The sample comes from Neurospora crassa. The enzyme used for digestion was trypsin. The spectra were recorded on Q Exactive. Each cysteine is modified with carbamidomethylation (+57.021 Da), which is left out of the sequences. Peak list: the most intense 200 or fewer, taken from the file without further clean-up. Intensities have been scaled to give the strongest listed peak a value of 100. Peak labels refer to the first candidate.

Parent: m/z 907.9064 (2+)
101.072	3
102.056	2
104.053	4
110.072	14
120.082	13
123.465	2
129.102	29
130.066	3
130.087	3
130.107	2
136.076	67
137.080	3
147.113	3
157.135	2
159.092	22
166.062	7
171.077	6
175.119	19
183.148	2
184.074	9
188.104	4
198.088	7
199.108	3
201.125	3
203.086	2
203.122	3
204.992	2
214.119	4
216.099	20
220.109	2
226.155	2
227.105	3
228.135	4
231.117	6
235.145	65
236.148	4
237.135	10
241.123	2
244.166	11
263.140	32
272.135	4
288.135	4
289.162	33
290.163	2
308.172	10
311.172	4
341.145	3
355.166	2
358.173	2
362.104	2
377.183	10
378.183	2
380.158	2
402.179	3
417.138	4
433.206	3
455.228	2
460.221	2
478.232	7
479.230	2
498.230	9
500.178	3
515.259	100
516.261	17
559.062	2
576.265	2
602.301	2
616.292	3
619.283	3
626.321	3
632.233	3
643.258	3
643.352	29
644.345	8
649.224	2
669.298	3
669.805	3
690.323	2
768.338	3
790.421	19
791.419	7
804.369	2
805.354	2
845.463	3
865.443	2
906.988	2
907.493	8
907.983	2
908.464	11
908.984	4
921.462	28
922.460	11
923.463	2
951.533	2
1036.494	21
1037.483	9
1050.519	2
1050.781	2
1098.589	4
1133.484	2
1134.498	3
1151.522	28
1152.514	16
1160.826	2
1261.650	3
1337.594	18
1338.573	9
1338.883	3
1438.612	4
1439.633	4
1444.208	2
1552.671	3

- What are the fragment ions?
  y1 = 175.119 | y2 = 289.162 | y4 = 515.259 | y5 = 643.352 | y6 = 790.421 | y7 = 921.462 | y8 = 1036.494 | y9 = 1151.522 | y9^2+ = 576.265 | y10 = 1337.594 | y10^2+ = 669.298 | y12 = 1552.671 | b2 = 263.140 | b3 = 377.183 | b4 = 478.232 | y2-NH3 = 272.135 | y4-NH3 = 498.230 | y5-NH3 = 626.321 | y9-NH3 = 1134.498 | y12-NH3^2+ = 768.338 | b4-H2O = 460.221 | a2 = 235.145 | internal NT-CO = 188.104 | internal NT-H2O = 198.088 | internal PE-CO = 199.108 | internal VN = 214.119 | internal NT = 216.099 | internal KP = 226.155 | internal PE = 227.105 | internal TW = 288.135 | internal PEN = 341.145 | internal DDM = 362.104 | internal NTW = 402.179 | internal WDD = 417.138 | imm. E = 102.056 | imm. M = 104.053 | imm. F = 120.082 | imm. Y = 136.076 | imm. W = 159.092 | imm. Y M+1 = 137.080 | a2 M+1 = 236.148 | y2 M+1 = 290.163 | b3 M+1 = 378.183 | y4 M+1 = 516.261 | y10^2+ M+1 = 669.805 | y6 M+1 = 791.419 | y7 M+1 = 922.460 | y7 M+2 = 923.463

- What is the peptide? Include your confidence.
  YVNTWDDMFKPENR
Confidence in the match: fairly high, 90%
Other possibilities: n/a

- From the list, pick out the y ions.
  y1, y2, y4, y5, y6, y7, y8, y9, y10 and y12.

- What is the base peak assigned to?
  The identity of the m/z 515.259 peak is y4: the last 4 residues (PENR), charge 1+.

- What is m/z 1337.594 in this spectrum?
  The ion y10 gives the peak at m/z 1337.594; it corresponds to the last 10 residues (WDDMFKPENR), charge 1+.

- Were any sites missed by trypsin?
  Missed sites: 0.